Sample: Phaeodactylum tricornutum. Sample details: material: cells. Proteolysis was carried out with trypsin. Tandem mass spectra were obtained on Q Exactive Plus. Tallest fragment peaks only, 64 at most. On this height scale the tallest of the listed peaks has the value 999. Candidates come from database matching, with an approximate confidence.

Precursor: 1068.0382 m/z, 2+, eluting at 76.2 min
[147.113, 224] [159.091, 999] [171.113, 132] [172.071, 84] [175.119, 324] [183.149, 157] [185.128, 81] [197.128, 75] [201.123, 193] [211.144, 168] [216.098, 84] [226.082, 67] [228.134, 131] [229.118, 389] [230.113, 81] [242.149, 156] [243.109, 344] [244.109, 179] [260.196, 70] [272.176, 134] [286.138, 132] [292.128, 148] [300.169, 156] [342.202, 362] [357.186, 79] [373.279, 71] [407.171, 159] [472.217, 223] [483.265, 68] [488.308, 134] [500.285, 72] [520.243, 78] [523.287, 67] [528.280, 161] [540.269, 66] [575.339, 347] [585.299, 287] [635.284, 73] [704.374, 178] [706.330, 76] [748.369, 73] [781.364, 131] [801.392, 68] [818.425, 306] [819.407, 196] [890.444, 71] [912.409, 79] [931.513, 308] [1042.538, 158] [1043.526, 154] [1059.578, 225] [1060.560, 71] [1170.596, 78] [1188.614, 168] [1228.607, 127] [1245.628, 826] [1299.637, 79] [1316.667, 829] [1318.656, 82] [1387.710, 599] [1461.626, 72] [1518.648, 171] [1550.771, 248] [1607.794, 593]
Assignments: 159.091 immonium W, 1316.667 y12, 1245.628 y11, 1387.710 y13, 1607.794 y15, 229.118 b2, 342.202 b3, 575.339 y5, 931.513 y8, 818.425 y7, 585.299 b5, 1550.771 y14, 1059.578 y9, 147.113 y1, 472.217 int. DLWG, 819.407 b7, 201.123 a2, 244.109 int. WG, 704.374 y6, 1188.614 y10, 528.280 b4, 407.171 int. WGY, 1042.538 y9-NH3, 300.169 int. LW, 242.149 int. QL, 292.128 int. GYA, 272.176 int. LW-CO, 488.308 y4, 228.134 int. LN, 1228.607 y11-NH3, 1299.637 b12-H2O, 1170.596 y10-H2O, 748.369 b6, 500.285 a4, 890.444 b8, 373.279 y3, 260.196 y2, 801.392 b7-H2O
Peptide matches: {"LDLWGYAAGEQLNESDLLK": "99%"}
Modifications: none; Calculated monoisotopic mass: 2134.0582 Da; Mass error: +1.7 ppm; Share of listed intensity explained: 76%; Bonds covered: 17 of 18; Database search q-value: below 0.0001